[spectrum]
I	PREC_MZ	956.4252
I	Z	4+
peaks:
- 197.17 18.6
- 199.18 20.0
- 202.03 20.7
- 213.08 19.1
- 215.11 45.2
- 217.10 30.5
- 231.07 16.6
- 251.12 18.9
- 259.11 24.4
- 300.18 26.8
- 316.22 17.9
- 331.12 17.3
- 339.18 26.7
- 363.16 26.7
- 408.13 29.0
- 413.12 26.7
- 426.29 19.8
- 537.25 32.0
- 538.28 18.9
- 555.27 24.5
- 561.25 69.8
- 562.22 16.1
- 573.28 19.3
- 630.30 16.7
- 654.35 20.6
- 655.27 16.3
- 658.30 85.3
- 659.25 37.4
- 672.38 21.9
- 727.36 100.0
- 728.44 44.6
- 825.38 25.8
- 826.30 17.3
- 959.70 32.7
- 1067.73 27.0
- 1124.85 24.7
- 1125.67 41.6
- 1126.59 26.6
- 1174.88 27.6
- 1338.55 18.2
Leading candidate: unknown

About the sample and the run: Species sampled: Mus musculus. The mass spectrometer used for acquisition was Orbitrap Fusion Lumos. MS2 resolution: low (0.5 m/z tolerance).